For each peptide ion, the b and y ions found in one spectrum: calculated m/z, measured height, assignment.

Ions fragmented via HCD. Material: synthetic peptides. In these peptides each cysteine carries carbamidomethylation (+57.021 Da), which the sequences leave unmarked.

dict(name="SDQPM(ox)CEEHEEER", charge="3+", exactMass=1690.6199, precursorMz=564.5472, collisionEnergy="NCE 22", peakList=[(203.066, 8, "b2"), (304.162, 1, "y2"), (331.125, 12, "b3"), (559.214, 11, "y8²⁺"), (632.732, 2, "y9²⁺"), (681.258, 100, "y10²⁺"), (745.288, 8, "y11²⁺")])

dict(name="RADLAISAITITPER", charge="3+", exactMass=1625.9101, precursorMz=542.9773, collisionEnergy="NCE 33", peakList=[(175.119, 14, "y1"), (201.111, 1, "y3²⁺"), (251.635, 1, "y4²⁺"), (264.150, 2, "b5²⁺"), (304.162, 1, "y2"), (320.692, 4, "b6²⁺"), (343.172, 5, "b3"), (364.208, 9, "b7²⁺"), (399.727, 3, "b8²⁺"), (401.214, 32, "y3"), (456.257, 11, "b4"), (502.262, 67, "y4"), (506.793, 16, "b10²⁺"), (527.294, 54, "b5"), (613.859, 1, "b12²⁺"), (615.346, 52, "y5"), (640.378, 25, "b6"), (716.394, 100, "y6"), (727.410, 20, "b7"), (798.447, 67, "b8"), (829.478, 20, "y7"), (900.515, 5, "y8"), (911.531, 13, "b9"), (987.547, 9, "y9"), (1012.579, 5, "b10")])

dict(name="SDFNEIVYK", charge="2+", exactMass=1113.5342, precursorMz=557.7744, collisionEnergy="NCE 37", peakList=[(147.113, 50, "y1"), (203.066, 44, "b2"), (310.176, 100, "y2"), (350.135, 5, "b3"), (409.245, 51, "y3"), (464.178, 1, "b4"), (522.329, 25, "y4"), (593.220, 7, "b5"), (651.371, 20, "y5"), (765.414, 33, "y6"), (912.483, 18, "y7")])

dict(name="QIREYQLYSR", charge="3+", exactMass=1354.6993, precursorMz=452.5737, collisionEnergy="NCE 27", peakList=[(175.119, 14, "y1"), (213.111, 5, "y3²⁺"), (262.151, 24, "y2"), (269.653, 4, "y4²⁺"), (345.682, 6, "b5²⁺"), (409.711, 5, "b6²⁺"), (425.214, 100, "y3"), (527.294, 4, "b4"), (538.298, 78, "y4"), (557.786, 24, "y8²⁺"), (591.301, 1, "b9²⁺"), (614.328, 10, "y9²⁺"), (666.357, 8, "y5"), (690.357, 31, "b5"), (818.416, 13, "b6"), (829.420, 2, "y6"), (931.500, 2, "b7")])

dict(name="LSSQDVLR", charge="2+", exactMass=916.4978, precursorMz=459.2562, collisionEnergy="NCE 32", peakList=[(175.119, 18, "y1"), (201.123, 20, "b2"), (288.203, 11, "y2"), (315.682, 3, "y5²⁺"), (359.198, 2, "y6²⁺"), (387.271, 26, "y3"), (502.298, 40, "y4"), (630.357, 20, "y5"), (717.389, 95, "y6"), (804.421, 100, "y7")])

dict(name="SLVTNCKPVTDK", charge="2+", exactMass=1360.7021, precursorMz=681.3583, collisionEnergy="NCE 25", peakList=[(147.113, 19, "y1"), (201.123, 74, "b2"), (262.140, 17, "y2"), (300.192, 100, "b3"), (363.187, 25, "y3"), (401.239, 32, "b4"), (402.208, 4, "b7²⁺"), (424.221, 3, "y7²⁺"), (462.256, 27, "y4"), (481.242, 20, "y8²⁺"), (515.282, 8, "b5"), (531.766, 67, "y9²⁺"), (559.309, 40, "y5"), (581.300, 100, "y10²⁺"), (608.306, 2, "b11²⁺"), (637.842, 7, "y11²⁺"), (675.313, 9, "b6"), (687.404, 44, "y6"), (803.408, 6, "b7"), (847.434, 71, "y7"), (900.461, 9, "b8"), (961.477, 76, "y8"), (999.529, 10, "b9"), (1062.525, 61, "y9"), (1100.577, 7, "b10"), (1161.593, 20, "y10"), (1215.604, 10, "b11")])